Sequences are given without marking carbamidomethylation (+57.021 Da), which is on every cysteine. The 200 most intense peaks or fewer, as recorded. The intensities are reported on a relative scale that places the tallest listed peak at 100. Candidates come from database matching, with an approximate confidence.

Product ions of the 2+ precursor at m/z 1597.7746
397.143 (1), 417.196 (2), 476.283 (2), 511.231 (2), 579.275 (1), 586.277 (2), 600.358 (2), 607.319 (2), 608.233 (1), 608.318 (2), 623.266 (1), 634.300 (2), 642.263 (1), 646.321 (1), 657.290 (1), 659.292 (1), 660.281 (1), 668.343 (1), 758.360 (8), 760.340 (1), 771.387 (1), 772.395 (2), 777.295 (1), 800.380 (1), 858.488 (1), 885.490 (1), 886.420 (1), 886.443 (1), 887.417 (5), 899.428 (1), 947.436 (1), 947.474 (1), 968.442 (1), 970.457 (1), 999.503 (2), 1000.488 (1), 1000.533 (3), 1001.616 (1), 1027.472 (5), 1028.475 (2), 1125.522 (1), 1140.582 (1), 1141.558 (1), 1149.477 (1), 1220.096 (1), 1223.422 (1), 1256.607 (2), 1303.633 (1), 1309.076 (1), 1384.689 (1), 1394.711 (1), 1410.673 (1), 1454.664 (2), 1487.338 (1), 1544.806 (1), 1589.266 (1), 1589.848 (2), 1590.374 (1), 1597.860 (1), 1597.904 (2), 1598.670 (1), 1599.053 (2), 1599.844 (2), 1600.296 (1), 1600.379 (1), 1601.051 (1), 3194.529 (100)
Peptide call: DSTQNLVQLPMTTDSFLYLGAEYMSTIR, 90%
Modifications: none
Elemental formula: C140H220N34O47S2
Monoisotopic mass: 3193.5312 Da
Precursor error: +1.1 ppm
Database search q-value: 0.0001
Order not fixed by the main ion series: D1-L6, P10-L17, E22-Y23, S25-R28
Peak assignments: 476.283 [y(4)]; 607.319 [y(5)]; 899.428 [y(7)]; 970.457 [y(8)]; 1027.472 [y(9)]; 1140.582 [y(10)]; 1303.633 [y(11)]; 659.292 [b(6)]; 758.360 [b(7)]; 886.420 [b(8)]; 999.503 [b(9)]; 642.263 [b(6)-NH3]; 1589.266 [precursor-NH3²⁺]; 3194.529 [precursor]; 1028.475 [y(9)+i]

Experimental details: Peptides were produced with trypsin as the protease. Recorded on timsTOF Pro.